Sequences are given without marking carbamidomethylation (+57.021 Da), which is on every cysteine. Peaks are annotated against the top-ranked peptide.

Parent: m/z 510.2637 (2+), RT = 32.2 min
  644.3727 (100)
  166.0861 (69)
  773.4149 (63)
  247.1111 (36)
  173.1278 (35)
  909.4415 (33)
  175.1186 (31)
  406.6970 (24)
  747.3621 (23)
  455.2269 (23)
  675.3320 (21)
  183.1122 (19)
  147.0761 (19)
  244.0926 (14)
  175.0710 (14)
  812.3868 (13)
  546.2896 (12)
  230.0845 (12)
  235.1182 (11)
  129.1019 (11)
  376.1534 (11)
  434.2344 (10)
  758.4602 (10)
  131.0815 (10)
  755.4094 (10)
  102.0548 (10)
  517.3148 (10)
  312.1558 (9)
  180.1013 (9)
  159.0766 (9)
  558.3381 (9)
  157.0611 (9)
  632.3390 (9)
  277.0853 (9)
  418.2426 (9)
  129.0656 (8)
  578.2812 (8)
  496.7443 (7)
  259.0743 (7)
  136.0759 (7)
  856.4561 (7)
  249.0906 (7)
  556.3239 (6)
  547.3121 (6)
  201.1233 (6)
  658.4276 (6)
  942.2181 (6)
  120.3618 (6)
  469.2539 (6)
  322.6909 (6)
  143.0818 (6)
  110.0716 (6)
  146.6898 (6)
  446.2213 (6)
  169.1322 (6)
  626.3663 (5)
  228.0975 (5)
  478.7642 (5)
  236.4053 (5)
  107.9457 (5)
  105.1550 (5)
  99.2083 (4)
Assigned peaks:
- imm(E), 102.05
- y1+, 175.12
- b2-CH4SO+, 183.11
- b2+, 247.11
- b3-CH4SO+, 312.16
- y6++, 322.69
- b3+, 376.15
- y4+, 434.23
- y6-H2O+, 626.37
- y6+, 644.37
- y7-H2O+, 755.41
- y7+, 773.41
- y8-CH4SO+, 856.46
Likeliest peptide: VM[Oxidation]EPLTASR
Match probability: 99%
Mods: oxidation on M2; Molecular formula: C42H74N12O15S; Theoretical neutral mass: 1018.5117 Da; Precursor error: +1.1 ppm; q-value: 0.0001; Protein: Suppressor of SWI4 1 homolog (PPAN, Q9NQ55); Position in protein: 53-61; Taxon: Homo sapiens; Measured neutral mass: 1018.513 Da

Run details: The analysed material came from Homo sapiens. The proteins were cleaved with trypsin. Measured on Orbitrap Fusion Lumos (HCD).